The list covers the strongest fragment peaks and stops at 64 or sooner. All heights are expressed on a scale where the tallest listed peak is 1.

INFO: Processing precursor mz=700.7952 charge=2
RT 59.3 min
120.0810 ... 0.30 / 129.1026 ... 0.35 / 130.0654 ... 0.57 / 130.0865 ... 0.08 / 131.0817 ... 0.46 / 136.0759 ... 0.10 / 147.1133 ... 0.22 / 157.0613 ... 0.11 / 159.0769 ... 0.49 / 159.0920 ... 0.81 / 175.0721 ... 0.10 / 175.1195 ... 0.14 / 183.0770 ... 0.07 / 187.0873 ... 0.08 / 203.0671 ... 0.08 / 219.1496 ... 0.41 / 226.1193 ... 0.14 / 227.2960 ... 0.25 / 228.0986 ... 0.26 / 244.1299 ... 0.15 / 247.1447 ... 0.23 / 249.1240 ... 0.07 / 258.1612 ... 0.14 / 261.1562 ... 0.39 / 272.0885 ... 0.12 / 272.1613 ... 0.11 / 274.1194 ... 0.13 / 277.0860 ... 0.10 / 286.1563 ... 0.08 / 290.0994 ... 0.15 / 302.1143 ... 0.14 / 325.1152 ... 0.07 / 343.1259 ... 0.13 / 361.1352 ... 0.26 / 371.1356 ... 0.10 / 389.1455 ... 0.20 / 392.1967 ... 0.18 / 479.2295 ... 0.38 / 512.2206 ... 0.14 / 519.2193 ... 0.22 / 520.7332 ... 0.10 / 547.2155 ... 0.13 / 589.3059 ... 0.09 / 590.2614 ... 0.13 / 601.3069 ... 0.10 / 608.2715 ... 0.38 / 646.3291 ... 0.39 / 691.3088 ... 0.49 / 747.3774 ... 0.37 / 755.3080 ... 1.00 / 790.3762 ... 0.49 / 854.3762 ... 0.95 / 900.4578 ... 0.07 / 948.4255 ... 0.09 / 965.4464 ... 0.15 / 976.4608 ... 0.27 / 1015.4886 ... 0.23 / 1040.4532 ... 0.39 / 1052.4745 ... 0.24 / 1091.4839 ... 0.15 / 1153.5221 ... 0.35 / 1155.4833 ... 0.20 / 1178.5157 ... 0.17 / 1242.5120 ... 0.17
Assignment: ASSDWVM(ox)ESMNK
Certainty: near certain
Modified residues: oxidation on M7
Precursor error: +0.7 ppm
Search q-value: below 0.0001
Observed mass: 1399.576 Da
Order not fixed by the main ion series: A1-S2
Matched peaks:
120.0810 ... 0.30 (n/a) / 129.1026 ... 0.35 (y1-H2O) / 130.0654 ... 0.57 (n/a) / 130.0865 ... 0.08 (y1-NH3) / 131.0817 ... 0.46 (a2) / 136.0759 ... 0.10 (n/a) / 147.1133 ... 0.22 (y1) / 157.0613 ... 0.11 (internal SS-H2O) / 159.0769 ... 0.49 (b2) / 159.0920 ... 0.81 (W immonium) / 175.0721 ... 0.10 (internal SS) / 175.1195 ... 0.14 (n/a) / 183.0770 ... 0.07 (n/a) / 187.0873 ... 0.08 (n/a) / 203.0671 ... 0.08 (internal SD) / 219.1496 ... 0.41 (n/a) / 226.1193 ... 0.14 (n/a) / 227.2960 ... 0.25 (n/a) / 228.0986 ... 0.26 (b3-H2O) / 244.1299 ... 0.15 (y2-NH3) / 247.1447 ... 0.23 (n/a) / 249.1240 ... 0.07 (n/a) / 258.1612 ... 0.14 (internal WV-CO) / 261.1562 ... 0.39 (y2) / 272.0885 ... 0.12 (internal SSD-H2O) / 272.1613 ... 0.11 (n/a) / 274.1194 ... 0.13 (internal DW-CO) / 277.0860 ... 0.10 (internal M(ox)E) / 286.1563 ... 0.08 (internal WV) / 290.0994 ... 0.15 (internal SSD) / 302.1143 ... 0.14 (internal DW) / 325.1152 ... 0.07 (n/a) / 343.1259 ... 0.13 (b4-H2O) / 361.1352 ... 0.26 (b4) / 371.1356 ... 0.10 (internal SDW-H2O) / 389.1455 ... 0.20 (internal SDW) / 392.1967 ... 0.18 (y3) / 479.2295 ... 0.38 (y4) / 512.2206 ... 0.14 (y8-NH3++) / 519.2193 ... 0.22 (a5) / 520.7332 ... 0.10 (y8++) / 547.2155 ... 0.13 (b5) / 589.3059 ... 0.09 (n/a) / 590.2614 ... 0.13 (y5-H2O) / 601.3069 ... 0.10 (n/a) / 608.2715 ... 0.38 (y5) / 646.3291 ... 0.39 (n/a) / 691.3088 ... 0.49 (y6-CH4SO) / 747.3774 ... 0.37 (n/a) / 755.3080 ... 1.00 (y6) / 790.3762 ... 0.49 (y7-CH4SO) / 854.3762 ... 0.95 (y7) / 900.4578 ... 0.07 (n/a) / 948.4255 ... 0.09 (n/a) / 965.4464 ... 0.15 (n/a) / 976.4608 ... 0.27 (y8-CH4SO) / 1015.4886 ... 0.23 (n/a) / 1040.4532 ... 0.39 (y8) / 1052.4745 ... 0.24 (n/a) / 1091.4839 ... 0.15 (y9-CH4SO) / 1153.5221 ... 0.35 (n/a) / 1155.4833 ... 0.20 (y9) / 1178.5157 ... 0.17 (y10-CH4SO) / 1242.5120 ... 0.17 (y10)

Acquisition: Biological source: Arabidopsis thaliana. The sample: strain: Col-0; material: seedlings, 7-day-old; extract: streptavidin pull-down of biotinylated proteins, on-bead trypsin digest. The peptides result from digestion with trypsin. Which instrument and fragmentation? Orbitrap Exploris 480 and HCD.